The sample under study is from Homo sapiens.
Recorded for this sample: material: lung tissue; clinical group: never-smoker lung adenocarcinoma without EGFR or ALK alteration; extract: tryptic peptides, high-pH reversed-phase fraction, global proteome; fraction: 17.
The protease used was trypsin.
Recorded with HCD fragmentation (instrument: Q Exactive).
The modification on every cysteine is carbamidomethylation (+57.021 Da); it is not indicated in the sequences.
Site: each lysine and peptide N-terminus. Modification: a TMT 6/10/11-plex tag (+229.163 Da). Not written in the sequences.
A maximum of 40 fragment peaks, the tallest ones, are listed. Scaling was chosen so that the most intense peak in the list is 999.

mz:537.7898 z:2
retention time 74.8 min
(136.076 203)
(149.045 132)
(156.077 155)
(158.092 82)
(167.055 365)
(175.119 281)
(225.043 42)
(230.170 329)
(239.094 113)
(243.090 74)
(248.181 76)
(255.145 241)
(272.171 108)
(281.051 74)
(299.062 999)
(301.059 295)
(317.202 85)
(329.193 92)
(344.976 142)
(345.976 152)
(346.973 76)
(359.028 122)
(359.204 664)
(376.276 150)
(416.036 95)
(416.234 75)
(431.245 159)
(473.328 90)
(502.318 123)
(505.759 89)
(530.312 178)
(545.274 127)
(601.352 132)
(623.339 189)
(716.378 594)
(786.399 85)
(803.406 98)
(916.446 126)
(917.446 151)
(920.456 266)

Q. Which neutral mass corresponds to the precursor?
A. Result 1073.565 Da; calc: (m/z − 1.00728) × 2.

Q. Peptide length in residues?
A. Number of residues: 8.

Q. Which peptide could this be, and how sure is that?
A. SNVADSPR
Assignment confidence: 0.99
Competing matches: none found

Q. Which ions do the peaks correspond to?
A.
158.09 y1-NH3
175.12 y1
230.17 whole tag
255.15 y2-NH3
272.17 y2
317.20 b1
359.20 y3
431.25 b2
502.32 a3
530.31 b3
601.35 b4
716.38 b5
803.41 b6

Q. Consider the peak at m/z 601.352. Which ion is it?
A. m/z 601.352 is identified as b4, representing the first 4 residues (SNVA), charge 1+.

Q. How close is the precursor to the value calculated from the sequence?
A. Theoretical m/z = 537.7907, thus error = -1.7 ppm.

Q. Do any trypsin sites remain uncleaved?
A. No, none.